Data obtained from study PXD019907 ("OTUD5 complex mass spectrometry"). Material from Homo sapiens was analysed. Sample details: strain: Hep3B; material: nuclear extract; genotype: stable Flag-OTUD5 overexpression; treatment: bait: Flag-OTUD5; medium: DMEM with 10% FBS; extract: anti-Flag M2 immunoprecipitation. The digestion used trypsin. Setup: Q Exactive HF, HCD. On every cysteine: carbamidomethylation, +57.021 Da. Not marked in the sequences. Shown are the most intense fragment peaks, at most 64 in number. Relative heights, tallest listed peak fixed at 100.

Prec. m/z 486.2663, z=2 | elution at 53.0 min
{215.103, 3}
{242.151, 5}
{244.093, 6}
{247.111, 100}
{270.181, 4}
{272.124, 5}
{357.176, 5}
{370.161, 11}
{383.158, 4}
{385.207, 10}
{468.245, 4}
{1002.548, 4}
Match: IQDVGLVPM
Est. probability: 65%
Other candidates: n/a
Observed mass: 970.518 Da
Ion assignments: [(215.10, "int. DV"), (242.15, "b2"), (244.09, "int. QD"), (247.11, "y2"), (270.18, "int. VGL"), (272.12, "int. DVG"), (357.18, "b3"), (385.21, "int. DVGL")]